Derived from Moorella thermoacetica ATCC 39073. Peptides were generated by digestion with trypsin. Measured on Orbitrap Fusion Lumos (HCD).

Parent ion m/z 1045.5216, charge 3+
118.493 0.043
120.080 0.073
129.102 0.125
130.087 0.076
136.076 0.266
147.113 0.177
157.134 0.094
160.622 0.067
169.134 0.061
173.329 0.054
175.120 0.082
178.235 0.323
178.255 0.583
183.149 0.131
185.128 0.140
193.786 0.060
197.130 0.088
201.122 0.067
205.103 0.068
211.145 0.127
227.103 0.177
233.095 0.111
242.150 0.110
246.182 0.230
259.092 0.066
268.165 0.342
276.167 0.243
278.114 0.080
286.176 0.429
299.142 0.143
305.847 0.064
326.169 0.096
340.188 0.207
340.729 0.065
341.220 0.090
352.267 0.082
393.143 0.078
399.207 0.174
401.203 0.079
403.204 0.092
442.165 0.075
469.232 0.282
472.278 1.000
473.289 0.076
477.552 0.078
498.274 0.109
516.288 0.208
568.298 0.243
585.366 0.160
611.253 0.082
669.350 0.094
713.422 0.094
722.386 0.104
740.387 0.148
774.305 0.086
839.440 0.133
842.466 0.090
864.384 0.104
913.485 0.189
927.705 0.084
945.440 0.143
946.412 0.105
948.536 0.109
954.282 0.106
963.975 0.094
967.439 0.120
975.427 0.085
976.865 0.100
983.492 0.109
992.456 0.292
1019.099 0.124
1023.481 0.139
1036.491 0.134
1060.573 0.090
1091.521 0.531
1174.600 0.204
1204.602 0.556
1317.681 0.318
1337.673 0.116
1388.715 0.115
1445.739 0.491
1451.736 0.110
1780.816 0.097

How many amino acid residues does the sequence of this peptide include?
Peptide length = 28 residues.

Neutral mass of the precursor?
Evaluating 3 × (m/z − 1.00728) gives 3133.543 Da.

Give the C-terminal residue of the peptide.
Residue: lysine (K).

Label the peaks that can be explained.
y1 147.11, y2 246.18, y4 472.28, y5 585.37, y6 713.42, y7 842.47, y8 913.49, y9 1060.57, y10 1174.60, y11 1337.67, y11^2 669.35, y12 1451.74, y15 1780.82, b2 185.13, b3 286.18, b5 516.29, y1-18 129.10, y1-17 130.09, b3-18 268.17, b4-18 399.21, b5-18 498.27, a2 157.13, internal PLE 340.19, internal EVTA 401.20, internal PLEE 469.23, internal PLEEV 568.30, F immonium 120.08, Y immonium 136.08

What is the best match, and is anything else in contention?
ALTMVPLEEVTAVEEANYNFAEQLPEVK [near certain]
Likely also present: YYDGFGAIIVQMNVEDTR (2+), giving y1 175.12, y2 276.17, b3 442.17, y8 992.46, y9 1091.52, y10 1204.60, y11 1317.68, y13 1445.74